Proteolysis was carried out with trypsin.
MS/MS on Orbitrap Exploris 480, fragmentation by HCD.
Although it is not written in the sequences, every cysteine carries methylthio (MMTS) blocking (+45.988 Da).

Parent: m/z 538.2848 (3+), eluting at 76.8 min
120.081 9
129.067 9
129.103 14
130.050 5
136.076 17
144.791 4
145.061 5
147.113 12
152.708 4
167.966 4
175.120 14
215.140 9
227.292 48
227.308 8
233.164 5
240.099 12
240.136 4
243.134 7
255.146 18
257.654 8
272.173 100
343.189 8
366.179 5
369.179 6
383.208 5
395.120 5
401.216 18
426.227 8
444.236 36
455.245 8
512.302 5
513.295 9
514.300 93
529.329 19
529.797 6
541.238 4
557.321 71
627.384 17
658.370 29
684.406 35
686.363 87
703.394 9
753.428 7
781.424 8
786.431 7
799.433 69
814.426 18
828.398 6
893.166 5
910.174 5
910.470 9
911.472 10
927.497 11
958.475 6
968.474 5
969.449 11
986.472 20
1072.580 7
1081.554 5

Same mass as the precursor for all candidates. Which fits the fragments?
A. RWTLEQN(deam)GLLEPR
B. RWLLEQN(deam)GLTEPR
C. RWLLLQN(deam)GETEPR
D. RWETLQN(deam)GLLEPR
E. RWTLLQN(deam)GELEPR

The answer is A. b and y ions matched in the spectrum: 15 for A, 4 for B, 4 for C, 13 for D and 8 for E.

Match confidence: 99%
Fragment ions: 175.12 -> y1, 272.17 -> y2, 401.22 -> y3, 514.30 -> y4, 257.65 -> y4++, 627.38 -> y5, 684.41 -> y6, 799.43 -> y7, 927.50 -> y8, 343.19 -> b2, 444.24 -> b3, 557.32 -> b4, 686.36 -> b5, 814.43 -> b6, 986.47 -> b8, 255.15 -> y2-NH3, 383.21 -> y3-H2O, 781.42 -> y7-H2O, 910.47 -> y8-NH3, 455.25 -> y8-H2O++, 426.23 -> b3-H2O, 969.45 -> b8-NH3, 1081.55 -> b9-H2O, 529.33 -> a4, 658.37 -> a5, 786.43 -> a6, 958.48 -> a8, 215.14 -> internal-TL, 243.13 -> internal-LE, 911.47 -> y8-NH3 isotope